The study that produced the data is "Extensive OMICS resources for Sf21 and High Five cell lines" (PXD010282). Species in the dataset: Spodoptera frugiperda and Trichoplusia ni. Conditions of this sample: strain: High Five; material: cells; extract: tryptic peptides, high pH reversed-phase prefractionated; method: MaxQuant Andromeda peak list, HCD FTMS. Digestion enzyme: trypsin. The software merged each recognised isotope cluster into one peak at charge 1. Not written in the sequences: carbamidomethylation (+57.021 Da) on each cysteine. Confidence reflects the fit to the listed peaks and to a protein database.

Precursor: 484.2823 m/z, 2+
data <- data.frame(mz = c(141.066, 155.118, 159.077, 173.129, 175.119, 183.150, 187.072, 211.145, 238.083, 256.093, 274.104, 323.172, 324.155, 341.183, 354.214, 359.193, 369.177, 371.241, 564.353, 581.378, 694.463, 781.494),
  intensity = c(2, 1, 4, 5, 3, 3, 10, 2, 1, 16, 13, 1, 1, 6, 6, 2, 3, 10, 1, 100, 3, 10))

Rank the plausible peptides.
GESIPIPVR, probability 99%

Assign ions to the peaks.
a2 (159.077), y1 (175.119), internal IP-CO (183.150), b2 (187.072), internal IP (211.145), b3-H2O (256.093), b3 (274.104), y3-NH3 (354.214), b4-H2O (369.177), y3 (371.241), y5-NH3 (564.353), y5 (581.378), y6 (694.463), y7 (781.494)